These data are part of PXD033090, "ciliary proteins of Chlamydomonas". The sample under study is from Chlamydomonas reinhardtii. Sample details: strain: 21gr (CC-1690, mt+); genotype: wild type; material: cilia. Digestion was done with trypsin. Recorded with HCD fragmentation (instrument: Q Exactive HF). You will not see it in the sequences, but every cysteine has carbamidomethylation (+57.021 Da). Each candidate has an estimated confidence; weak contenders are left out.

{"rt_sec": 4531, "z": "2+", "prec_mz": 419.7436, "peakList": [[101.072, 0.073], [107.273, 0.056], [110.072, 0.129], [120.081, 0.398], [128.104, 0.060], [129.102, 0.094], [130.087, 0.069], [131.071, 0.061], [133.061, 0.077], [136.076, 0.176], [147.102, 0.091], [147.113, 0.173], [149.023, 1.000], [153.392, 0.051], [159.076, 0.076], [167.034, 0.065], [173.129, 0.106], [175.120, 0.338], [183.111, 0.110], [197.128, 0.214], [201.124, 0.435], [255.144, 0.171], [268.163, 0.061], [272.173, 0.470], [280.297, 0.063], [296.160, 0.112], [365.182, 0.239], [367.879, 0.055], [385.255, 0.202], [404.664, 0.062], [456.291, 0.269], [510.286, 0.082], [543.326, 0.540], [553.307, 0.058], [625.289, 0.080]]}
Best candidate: [Gln->pyro-Glu]-QALSALPR
How sure: 99%
Mods: cyclisation to pyroglutamate on the N-terminus
Formula: C37H63N11O11
Precursor error: +2.1 ppm
Matched intensity: 39%
Bonds covered: 5 of 7
Source protein: Importin subunit alpha (CHLRE_02g094350v5, A0A2K3E1G3)
Species: Chlamydomonas reinhardtii
Measured neutral mass: 837.473 Da
Order not shown by the fragments: Q1-L3
Annotated peaks: immonium Q = 101.07, y1 = 175.12, y2-NH3 = 255.14, a3 = 268.16, y2 = 272.17, b3 = 296.16, b4-H2O = 365.18, y3 = 385.26, y4 = 456.29, y5 = 543.33